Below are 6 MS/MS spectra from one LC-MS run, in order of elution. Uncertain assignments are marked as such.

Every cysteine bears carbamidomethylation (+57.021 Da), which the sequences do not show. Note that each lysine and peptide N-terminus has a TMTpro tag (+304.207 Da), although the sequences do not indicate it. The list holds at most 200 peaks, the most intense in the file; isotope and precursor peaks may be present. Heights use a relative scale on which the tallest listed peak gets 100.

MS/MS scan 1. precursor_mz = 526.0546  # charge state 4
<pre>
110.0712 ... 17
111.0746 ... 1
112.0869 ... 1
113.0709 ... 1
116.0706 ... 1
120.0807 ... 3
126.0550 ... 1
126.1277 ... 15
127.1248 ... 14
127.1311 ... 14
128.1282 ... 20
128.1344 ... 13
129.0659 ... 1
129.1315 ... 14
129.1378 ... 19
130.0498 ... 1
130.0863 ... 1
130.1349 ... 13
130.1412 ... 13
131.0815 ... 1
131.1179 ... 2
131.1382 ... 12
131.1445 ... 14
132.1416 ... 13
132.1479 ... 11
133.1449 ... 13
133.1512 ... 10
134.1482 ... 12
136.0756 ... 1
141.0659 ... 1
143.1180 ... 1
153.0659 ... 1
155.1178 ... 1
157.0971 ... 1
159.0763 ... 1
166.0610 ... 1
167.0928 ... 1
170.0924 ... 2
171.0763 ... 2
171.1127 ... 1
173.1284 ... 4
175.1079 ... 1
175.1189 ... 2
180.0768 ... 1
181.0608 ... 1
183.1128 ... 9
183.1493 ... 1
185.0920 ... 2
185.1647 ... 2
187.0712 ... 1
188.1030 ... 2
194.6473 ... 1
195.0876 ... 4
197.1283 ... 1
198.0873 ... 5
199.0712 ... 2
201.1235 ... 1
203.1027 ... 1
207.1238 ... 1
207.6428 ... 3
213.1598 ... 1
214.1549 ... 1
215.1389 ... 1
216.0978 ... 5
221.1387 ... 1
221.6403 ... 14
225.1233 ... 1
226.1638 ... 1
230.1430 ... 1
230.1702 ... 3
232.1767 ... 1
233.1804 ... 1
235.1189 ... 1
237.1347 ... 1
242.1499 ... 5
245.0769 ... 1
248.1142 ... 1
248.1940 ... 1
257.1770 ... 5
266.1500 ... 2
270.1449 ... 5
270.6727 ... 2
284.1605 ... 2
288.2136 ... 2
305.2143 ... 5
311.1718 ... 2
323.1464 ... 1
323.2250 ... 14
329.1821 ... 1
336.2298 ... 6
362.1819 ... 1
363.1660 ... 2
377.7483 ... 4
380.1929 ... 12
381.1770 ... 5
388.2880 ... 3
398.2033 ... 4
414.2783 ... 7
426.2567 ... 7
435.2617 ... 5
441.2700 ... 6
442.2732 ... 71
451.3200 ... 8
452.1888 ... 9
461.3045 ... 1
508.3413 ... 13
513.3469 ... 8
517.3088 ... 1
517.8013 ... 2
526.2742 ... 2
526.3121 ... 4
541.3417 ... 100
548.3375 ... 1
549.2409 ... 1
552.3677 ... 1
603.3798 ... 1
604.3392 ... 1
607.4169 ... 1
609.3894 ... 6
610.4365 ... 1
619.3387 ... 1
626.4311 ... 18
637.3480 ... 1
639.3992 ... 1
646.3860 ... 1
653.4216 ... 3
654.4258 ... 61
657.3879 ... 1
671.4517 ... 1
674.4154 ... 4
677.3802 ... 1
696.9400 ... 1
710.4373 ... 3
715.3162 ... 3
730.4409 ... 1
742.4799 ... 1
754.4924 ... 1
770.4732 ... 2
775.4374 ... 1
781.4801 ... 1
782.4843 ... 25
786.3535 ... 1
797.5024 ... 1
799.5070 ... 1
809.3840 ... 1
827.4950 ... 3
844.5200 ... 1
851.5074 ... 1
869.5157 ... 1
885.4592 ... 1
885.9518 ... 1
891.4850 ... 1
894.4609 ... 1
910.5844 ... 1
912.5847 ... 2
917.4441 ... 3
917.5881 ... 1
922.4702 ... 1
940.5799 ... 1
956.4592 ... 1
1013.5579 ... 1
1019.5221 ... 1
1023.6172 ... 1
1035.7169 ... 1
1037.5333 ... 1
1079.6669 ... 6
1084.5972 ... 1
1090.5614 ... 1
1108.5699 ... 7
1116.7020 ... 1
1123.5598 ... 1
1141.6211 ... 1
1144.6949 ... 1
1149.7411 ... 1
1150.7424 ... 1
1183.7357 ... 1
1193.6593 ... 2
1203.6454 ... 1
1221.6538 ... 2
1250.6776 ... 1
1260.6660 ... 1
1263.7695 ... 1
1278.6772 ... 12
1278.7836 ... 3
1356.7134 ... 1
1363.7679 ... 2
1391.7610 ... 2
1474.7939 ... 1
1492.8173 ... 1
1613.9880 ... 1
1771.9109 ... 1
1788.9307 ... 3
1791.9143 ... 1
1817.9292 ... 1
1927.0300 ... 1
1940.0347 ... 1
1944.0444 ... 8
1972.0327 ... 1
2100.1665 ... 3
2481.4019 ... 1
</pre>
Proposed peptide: HGAGEPPSALGLTTGK, very likely
Molecular formula: C80[13C]14H155N21[15N]4O28; Monoisotopic mass: 2100.1824 Da; Bonds covered: 9 of 15
Fragment assignments:
110.0712,imm. H
111.0746,imm. H M+1
126.1277,reporter
127.1248,reporter
127.1311,reporter
128.1282,reporter
128.1344,reporter
129.1315,reporter
129.1378,reporter
130.1349,reporter
130.1412,reporter
131.1382,reporter
131.1445,reporter
132.1416,reporter
132.1479,reporter
133.1449,reporter
133.1512,reporter
134.1482,reporter
221.6403,b1++
226.1638,y1++
242.1499,int ALG
305.2143,tag ion
329.1821,int SALG
381.1770,int GEPP
414.2783,a1
442.2732,b1
451.3200,y1
508.3413,y2
609.3894,y3
710.4373,y4
1019.5221,b8-H2O
1037.5333,b8
1090.5614,b9-H2O
1108.5699,b9
1193.6593,a10
1203.6454,b10-H2O
1221.6538,b10
1250.6776,a11
1260.6660,b11-H2O
1278.6772,b11
1363.7679,a12
1391.7610,b12
1474.7939,b13-H2O
1492.8173,b13

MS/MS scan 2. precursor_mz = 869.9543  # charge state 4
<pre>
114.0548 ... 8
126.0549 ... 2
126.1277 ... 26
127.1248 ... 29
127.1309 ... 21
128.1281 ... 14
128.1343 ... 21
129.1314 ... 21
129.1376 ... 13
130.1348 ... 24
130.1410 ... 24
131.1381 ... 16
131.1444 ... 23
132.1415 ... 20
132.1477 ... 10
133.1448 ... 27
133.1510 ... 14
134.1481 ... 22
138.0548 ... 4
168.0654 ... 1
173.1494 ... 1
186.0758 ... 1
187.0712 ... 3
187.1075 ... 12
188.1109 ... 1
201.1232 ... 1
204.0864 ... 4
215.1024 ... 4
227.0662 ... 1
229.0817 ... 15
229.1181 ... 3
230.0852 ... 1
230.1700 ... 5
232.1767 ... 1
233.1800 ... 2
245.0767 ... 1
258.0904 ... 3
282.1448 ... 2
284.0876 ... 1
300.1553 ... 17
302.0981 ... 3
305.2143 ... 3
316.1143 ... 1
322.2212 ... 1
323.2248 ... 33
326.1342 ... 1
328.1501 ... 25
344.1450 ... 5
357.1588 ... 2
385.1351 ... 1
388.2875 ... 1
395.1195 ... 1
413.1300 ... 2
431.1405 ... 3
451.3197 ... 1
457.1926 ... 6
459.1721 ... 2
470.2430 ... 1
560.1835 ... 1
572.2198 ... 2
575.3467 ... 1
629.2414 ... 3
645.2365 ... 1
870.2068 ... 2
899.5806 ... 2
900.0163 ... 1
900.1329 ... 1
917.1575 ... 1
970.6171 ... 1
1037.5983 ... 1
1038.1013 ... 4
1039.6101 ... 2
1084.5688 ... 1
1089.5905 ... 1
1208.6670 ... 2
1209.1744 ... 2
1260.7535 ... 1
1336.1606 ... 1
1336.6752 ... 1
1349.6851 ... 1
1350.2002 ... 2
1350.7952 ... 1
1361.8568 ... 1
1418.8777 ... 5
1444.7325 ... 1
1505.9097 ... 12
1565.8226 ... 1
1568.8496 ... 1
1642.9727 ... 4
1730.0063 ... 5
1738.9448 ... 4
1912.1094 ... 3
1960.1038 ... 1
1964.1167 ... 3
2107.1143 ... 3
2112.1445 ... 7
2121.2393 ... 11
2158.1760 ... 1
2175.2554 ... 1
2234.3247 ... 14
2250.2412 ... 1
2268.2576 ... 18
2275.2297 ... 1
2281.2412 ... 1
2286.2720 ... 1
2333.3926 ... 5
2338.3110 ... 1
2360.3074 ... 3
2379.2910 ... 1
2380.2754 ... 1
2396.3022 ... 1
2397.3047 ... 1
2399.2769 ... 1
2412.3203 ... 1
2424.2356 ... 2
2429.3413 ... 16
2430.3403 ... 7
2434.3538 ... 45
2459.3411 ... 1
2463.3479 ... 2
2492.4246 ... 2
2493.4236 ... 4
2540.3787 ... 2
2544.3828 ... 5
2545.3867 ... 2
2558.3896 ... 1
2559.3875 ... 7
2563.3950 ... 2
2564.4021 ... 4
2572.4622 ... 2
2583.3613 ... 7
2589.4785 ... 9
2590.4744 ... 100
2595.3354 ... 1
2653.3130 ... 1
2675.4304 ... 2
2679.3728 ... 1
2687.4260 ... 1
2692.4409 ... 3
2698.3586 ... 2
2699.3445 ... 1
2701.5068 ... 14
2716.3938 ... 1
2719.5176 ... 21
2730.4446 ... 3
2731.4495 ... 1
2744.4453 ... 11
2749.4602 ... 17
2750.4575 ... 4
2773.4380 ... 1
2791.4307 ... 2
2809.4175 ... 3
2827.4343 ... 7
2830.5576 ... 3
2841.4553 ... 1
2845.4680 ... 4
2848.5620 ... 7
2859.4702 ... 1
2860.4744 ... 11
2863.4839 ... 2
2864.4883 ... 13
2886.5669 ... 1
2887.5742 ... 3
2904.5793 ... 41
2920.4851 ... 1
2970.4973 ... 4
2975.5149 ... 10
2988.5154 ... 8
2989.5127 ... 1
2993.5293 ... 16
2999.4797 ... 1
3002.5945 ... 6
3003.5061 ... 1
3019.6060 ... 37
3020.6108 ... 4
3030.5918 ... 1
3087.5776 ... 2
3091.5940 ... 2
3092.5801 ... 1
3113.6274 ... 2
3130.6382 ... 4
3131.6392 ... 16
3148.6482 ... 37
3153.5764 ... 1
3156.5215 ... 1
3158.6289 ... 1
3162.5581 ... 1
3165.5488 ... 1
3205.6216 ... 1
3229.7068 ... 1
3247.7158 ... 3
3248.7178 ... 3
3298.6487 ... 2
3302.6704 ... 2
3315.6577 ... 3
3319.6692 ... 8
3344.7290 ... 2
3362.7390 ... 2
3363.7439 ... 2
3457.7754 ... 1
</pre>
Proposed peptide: unassigned

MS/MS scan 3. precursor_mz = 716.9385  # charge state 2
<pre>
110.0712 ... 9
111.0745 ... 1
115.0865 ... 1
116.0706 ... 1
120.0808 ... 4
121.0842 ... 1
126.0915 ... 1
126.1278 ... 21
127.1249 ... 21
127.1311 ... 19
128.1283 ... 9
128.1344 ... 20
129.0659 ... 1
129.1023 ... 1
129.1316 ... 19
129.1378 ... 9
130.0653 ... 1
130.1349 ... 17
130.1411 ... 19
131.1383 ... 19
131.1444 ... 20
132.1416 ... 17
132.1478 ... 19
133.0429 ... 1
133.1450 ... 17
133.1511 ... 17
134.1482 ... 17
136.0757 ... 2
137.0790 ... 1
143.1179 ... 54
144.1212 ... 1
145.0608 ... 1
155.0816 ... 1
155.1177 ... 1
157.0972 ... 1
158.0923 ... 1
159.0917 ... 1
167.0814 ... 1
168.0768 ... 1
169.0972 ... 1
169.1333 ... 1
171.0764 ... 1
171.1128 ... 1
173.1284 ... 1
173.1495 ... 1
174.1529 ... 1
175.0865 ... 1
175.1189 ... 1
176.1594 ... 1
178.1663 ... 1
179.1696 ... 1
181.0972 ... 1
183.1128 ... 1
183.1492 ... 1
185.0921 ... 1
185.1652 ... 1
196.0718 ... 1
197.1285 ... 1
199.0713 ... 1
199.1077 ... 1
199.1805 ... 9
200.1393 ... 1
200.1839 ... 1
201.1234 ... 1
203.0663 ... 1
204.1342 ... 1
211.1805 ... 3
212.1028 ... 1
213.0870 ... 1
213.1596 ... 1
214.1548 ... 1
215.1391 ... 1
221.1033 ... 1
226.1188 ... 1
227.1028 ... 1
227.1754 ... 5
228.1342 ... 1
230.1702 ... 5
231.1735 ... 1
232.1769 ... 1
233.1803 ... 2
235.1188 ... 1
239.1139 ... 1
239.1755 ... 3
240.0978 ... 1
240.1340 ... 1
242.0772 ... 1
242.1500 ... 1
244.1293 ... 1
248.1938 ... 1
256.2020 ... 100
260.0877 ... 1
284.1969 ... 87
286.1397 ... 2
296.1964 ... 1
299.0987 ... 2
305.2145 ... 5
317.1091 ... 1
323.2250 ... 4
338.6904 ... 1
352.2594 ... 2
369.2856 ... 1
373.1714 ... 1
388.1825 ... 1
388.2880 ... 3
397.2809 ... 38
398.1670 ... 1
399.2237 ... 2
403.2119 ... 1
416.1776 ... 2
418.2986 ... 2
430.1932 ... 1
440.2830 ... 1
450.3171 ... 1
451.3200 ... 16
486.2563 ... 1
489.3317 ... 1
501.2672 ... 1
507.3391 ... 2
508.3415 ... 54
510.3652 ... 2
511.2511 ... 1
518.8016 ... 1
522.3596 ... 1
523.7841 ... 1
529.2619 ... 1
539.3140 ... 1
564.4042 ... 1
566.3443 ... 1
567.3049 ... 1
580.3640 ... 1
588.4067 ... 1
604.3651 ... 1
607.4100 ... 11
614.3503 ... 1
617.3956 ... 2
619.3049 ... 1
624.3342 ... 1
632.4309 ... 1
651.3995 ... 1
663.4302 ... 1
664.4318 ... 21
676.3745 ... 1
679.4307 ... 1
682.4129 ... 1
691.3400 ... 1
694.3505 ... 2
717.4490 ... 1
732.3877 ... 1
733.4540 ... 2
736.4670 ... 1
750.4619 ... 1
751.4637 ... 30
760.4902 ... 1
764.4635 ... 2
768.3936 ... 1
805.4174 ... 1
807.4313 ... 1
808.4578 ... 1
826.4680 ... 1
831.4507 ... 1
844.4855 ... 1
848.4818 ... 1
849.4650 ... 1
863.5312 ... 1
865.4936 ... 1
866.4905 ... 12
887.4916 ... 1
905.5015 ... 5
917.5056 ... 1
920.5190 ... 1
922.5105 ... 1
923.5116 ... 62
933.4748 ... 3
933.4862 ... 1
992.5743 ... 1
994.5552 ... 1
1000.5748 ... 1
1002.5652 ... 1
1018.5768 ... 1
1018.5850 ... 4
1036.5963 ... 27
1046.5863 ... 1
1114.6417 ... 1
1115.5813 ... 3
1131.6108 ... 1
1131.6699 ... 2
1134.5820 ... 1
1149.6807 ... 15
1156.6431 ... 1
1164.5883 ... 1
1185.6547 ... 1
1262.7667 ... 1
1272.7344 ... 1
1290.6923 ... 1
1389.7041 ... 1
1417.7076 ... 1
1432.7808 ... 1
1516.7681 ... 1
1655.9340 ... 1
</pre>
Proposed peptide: no reliable match

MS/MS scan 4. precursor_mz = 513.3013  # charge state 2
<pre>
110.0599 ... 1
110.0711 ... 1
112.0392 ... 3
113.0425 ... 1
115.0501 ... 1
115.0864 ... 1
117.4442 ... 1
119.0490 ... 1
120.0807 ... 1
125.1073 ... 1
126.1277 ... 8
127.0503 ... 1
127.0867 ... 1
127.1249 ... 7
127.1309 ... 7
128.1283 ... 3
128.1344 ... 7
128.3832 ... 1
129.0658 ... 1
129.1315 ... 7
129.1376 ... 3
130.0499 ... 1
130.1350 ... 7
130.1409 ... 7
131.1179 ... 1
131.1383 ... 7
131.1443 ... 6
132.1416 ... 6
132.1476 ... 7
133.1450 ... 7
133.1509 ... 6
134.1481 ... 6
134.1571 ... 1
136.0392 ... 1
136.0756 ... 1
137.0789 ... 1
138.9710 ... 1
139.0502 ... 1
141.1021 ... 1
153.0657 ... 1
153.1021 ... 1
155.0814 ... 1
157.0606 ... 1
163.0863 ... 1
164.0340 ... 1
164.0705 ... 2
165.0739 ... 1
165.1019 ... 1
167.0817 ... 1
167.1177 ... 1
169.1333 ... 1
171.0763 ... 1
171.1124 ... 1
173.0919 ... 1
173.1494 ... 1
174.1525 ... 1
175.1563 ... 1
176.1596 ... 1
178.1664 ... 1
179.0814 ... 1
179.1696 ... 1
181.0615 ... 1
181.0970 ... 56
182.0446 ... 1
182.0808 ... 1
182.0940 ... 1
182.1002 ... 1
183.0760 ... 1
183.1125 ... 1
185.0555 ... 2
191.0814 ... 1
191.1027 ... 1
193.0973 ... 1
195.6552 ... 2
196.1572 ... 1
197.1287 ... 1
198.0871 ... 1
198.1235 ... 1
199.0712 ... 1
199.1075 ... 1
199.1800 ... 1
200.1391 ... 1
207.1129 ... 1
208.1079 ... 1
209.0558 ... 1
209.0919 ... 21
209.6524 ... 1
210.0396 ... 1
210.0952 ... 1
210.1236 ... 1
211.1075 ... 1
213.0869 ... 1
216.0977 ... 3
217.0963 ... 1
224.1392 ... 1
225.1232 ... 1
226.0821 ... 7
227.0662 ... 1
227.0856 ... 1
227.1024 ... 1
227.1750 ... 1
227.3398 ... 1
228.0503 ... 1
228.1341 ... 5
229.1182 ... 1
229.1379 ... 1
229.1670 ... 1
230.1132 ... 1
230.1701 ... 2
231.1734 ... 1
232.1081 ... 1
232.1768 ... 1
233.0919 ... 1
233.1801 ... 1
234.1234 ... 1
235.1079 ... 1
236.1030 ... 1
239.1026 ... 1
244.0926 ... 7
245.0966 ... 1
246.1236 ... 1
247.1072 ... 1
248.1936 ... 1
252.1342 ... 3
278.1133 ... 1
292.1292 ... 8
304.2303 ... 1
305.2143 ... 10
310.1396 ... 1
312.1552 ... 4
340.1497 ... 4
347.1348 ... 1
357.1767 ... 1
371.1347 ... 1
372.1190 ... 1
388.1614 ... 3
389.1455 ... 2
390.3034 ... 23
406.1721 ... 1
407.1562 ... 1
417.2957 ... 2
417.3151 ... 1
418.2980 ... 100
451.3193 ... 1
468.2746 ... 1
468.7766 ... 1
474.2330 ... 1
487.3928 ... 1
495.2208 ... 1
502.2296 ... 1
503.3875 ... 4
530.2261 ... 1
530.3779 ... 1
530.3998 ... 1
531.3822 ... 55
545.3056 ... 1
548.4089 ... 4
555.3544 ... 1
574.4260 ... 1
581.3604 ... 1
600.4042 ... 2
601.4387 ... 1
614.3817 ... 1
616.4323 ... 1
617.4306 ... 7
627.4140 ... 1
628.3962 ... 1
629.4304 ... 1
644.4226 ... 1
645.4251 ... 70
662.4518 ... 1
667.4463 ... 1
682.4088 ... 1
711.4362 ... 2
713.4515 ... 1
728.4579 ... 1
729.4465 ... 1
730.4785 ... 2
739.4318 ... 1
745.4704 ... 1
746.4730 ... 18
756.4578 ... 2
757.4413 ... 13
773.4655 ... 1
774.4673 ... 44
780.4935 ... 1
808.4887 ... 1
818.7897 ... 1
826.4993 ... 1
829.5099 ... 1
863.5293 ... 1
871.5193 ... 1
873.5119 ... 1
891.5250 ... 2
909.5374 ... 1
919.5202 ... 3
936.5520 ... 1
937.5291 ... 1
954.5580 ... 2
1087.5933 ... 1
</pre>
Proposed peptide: unidentified

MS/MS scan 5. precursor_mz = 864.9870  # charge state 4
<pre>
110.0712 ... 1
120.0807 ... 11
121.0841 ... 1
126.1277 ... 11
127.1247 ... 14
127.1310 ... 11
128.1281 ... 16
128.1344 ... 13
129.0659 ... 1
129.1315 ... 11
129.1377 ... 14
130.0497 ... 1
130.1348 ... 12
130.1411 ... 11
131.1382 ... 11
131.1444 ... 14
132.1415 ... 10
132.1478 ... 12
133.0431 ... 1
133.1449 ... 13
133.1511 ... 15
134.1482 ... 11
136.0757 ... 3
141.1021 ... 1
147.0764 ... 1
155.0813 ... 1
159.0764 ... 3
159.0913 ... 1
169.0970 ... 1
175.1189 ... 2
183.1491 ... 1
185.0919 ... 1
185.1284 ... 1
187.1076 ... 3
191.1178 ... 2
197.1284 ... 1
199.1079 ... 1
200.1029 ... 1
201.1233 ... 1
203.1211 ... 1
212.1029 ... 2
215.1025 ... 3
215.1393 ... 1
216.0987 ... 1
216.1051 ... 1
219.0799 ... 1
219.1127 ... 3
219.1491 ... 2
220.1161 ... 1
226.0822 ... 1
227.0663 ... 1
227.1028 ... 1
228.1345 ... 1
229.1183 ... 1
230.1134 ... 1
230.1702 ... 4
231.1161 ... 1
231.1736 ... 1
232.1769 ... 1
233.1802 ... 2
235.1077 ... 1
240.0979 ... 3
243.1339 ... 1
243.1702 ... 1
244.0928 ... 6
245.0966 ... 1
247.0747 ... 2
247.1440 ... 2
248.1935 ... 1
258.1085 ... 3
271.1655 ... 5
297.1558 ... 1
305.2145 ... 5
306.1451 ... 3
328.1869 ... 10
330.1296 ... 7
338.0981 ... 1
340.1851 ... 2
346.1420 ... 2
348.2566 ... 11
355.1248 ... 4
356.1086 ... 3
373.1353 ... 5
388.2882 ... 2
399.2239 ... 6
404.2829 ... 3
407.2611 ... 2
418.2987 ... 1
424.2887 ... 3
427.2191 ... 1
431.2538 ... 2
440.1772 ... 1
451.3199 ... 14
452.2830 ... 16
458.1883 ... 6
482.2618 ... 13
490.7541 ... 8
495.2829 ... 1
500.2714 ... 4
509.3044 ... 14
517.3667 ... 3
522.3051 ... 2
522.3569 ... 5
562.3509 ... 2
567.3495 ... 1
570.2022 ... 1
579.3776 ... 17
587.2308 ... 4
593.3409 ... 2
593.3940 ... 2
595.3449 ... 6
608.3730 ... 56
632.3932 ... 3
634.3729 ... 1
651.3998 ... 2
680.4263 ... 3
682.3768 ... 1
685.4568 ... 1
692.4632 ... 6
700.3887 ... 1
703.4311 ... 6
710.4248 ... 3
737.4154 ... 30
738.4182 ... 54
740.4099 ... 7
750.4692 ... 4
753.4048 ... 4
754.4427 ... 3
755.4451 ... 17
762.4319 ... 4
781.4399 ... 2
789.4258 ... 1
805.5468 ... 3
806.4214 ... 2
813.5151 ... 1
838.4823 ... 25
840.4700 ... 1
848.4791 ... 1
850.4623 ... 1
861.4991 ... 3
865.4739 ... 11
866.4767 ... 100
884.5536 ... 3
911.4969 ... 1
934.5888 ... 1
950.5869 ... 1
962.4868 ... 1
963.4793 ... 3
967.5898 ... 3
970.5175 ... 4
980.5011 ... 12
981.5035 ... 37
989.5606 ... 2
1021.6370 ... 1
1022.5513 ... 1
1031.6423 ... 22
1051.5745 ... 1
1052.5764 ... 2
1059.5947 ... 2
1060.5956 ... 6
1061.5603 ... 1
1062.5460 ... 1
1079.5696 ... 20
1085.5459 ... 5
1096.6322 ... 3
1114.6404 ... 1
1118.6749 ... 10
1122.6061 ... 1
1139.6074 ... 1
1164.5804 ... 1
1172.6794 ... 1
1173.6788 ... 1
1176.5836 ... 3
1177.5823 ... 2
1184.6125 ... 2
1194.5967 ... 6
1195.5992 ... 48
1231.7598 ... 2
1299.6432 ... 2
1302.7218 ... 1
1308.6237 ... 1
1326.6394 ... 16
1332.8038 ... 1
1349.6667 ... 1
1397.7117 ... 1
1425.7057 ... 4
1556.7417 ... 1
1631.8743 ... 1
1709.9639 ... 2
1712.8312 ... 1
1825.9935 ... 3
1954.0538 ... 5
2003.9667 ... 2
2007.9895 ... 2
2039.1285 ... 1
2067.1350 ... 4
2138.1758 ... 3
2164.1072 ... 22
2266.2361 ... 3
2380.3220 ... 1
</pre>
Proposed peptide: no peptide assigned

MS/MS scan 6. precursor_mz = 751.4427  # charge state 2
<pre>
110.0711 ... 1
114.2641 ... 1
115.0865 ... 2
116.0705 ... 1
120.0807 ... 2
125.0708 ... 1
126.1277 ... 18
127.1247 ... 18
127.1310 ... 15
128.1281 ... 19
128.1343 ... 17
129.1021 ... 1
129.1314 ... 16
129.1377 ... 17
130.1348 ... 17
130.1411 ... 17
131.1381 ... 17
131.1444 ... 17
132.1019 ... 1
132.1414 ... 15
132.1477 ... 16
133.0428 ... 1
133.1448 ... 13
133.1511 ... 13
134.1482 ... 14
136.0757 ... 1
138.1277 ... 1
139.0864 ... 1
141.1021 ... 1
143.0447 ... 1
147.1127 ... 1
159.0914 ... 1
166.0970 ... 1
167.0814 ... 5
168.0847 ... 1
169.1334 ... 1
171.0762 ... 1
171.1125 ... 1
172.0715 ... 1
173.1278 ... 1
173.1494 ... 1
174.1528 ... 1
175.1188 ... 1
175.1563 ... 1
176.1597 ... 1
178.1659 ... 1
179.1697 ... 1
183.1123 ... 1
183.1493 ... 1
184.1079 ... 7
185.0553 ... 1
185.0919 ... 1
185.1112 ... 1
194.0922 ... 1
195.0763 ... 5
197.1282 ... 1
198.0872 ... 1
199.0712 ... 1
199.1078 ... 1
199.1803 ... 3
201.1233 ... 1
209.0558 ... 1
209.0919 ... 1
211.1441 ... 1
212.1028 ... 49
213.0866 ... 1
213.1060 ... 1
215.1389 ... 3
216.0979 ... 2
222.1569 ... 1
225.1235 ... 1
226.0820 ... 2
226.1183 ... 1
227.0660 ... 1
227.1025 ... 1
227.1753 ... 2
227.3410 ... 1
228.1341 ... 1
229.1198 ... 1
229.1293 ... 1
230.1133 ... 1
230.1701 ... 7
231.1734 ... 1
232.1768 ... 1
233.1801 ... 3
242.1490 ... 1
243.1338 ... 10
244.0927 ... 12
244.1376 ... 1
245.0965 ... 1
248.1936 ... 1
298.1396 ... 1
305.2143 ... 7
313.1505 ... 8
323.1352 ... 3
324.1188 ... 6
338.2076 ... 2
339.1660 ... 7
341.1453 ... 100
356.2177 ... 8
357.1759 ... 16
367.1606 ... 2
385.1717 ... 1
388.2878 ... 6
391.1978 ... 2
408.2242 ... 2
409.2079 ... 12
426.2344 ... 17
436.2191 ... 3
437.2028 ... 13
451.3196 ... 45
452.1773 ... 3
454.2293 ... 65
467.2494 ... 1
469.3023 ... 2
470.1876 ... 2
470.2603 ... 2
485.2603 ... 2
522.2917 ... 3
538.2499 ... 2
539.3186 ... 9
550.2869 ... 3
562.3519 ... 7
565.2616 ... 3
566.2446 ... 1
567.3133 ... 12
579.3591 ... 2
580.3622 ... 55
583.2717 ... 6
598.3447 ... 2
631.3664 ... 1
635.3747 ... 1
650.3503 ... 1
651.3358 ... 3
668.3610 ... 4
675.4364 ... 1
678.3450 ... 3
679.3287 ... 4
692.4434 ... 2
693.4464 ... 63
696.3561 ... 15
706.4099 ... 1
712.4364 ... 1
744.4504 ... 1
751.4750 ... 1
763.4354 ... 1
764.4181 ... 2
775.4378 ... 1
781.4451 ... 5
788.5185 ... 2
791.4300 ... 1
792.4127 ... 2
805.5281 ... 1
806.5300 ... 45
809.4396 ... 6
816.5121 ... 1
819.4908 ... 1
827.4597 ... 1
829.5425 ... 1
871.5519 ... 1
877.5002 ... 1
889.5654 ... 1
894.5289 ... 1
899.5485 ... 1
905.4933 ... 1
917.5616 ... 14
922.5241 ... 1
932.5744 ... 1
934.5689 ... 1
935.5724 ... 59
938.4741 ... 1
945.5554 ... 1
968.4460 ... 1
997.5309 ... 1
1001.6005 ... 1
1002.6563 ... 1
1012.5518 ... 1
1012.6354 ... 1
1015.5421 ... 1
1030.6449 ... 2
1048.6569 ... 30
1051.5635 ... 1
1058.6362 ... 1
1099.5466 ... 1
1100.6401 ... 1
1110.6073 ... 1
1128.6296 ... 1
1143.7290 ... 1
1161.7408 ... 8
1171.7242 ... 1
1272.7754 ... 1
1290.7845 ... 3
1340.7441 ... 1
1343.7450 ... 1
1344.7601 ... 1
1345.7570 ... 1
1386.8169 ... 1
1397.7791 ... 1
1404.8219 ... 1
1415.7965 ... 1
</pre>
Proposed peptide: DFEIIEK, long shot; or DEFIIEK, long shot
Fragment assignments, taking the likeliest candidate:
120.0807,imm. F
126.1277,reporter
127.1247,reporter
127.1310,reporter
128.1281,reporter
128.1343,reporter
129.1314,reporter
129.1377,reporter
130.1348,reporter
130.1411,reporter
131.1381,reporter
131.1444,reporter
132.1414,reporter
132.1477,reporter
133.1448,reporter
133.1511,reporter
134.1482,reporter
199.1803,int II-CO
215.1389,int EI-CO
225.1235,int EI-H2O
227.1753,int II
243.1338,int EI
244.1376,int EI M+1
305.2143,tag ion
338.2076,int EII-H2O
356.2177,int EII
451.3196,y1
485.2603,int EIIE
539.3186,a2
562.3519,y2-H2O
567.3133,b2
580.3622,y2
668.3610,a3
675.4364,y3-H2O
678.3450,b3-H2O
693.4464,y3
696.3561,b3
781.4451,a4
788.5185,y4-H2O
791.4300,b4-H2O
806.5300,y4
809.4396,b4
894.5289,a5
917.5616,y5-H2O
922.5241,b5
935.5724,y5
1051.5635,b6

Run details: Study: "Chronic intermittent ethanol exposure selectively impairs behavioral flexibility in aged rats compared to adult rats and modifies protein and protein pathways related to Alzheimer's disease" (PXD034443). Biological source: Rattus norvegicus. Sample conditions: material: hippocampus; time: young adult (8 weeks old at start); tmt mix: ethanol gavage and water gavage rats; fraction: 7. Proteolysis was carried out with trypsin. Instrument used: Q Exactive HF.